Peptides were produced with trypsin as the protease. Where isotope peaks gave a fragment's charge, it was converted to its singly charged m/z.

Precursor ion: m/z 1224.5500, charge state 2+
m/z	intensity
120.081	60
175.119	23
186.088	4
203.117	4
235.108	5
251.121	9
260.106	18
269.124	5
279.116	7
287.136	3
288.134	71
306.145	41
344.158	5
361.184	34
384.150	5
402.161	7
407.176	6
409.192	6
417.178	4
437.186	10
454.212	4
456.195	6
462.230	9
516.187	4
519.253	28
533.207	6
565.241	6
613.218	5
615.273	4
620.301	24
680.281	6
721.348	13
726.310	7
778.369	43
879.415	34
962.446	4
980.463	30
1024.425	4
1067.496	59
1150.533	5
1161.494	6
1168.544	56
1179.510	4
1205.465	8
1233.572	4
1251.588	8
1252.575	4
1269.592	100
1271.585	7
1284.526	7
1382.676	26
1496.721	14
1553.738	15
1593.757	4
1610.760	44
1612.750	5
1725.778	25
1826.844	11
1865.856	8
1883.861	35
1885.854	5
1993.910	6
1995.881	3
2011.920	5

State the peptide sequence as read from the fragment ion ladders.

The precursor appears at m/z 1224.5500 with charge 2+; its neutral mass is 2447.085 Da.

y series, reading in from the C-terminus, initial value water plus a proton (19.018):
y1 175.119: +156.101 = R
y ion 361.184: +186.065 = a gap (could be W, or A + D, or E + G, in either order)
y ion 462.230: +101.046 = T
y ion 519.253: +57.023 = G
y ion 620.301: +101.048 = T
y ion 721.348: +101.047 = T
y ion 778.369: +57.021 = G
y ion 879.415: +101.046 = T
y ion 980.463: +101.048 = T
y ion 1067.496: +87.033 = S
y ion 1168.544: +101.048 = T
y ion 1269.592: +101.048 = T
y ion 1382.676: +113.084 = L/I
y ion 1496.721: +114.045 = N
y ion 1553.738: +57.017 = G
y ion 1610.760: +57.022 = G
y ion 1725.778: +115.018 = D
y ion 1826.844: +101.066 = T
y ion 1883.861: +57.017 = G
y ion 2011.920: +128.059 = Q
From the last y ion to the whole peptide (MH+): 436.17 = a gap that this step does not resolve

b ladder, starting at 1.007 for a proton, read from the N-terminus:
b ion 306.145: +305.138 = a gap that this step does not resolve
b ion 437.186: +131.041 = M
b ion 565.241: +128.055 = Q
b ion 1179.510: +614.269 = a gap that this step does not resolve

Reading, N- to C-terminus: <gap 305.138>MQGTDGGNLTTSTTGTTGT<gap 186.065>R (unresolved stretches are given as masses). L stands for leucine or isoleucine, which have the same mass.

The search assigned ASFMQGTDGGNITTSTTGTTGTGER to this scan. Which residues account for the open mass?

305.138: ASF, 305.138 by calculation
186.065: GE, 186.064 by calculation
Peptide mass: 2447.087 Da (calculated).

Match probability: 0.99
Fragment ions: {"175.119": "y1", "361.184": "y3", "462.230": "y4", "519.253": "y5", "620.301": "y6", "721.348": "y7", "778.369": "y8", "879.415": "y9", "980.463": "y10", "1067.496": "y11", "1168.544": "y12", "1269.592": "y13", "1382.676": "y14", "1496.721": "y15", "1553.738": "y16", "1610.760": "y17", "1725.778": "y18", "1826.844": "y19", "1883.861": "y20", "2011.920": "y21", "306.145": "b3", "437.186": "b4", "565.241": "b5", "1179.510": "b12", "287.136": "y2-NH3", "344.158": "y3-NH3", "962.446": "y10-H2O", "1150.533": "y12-H2O", "1251.588": "y13-H2O", "1252.575": "y13-NH3", "1865.856": "y20-H2O", "1993.910": "y21-H2O", "288.134": "b3-H2O", "1161.494": "b12-H2O", "409.192": "a4", "186.088": "internal QG", "235.108": "internal SF", "251.121": "internal FM-CO", "260.106": "internal MQ", "279.116": "internal FM", "402.161": "internal QGTD", "407.176": "internal FMQ", "120.081": "immonium F"}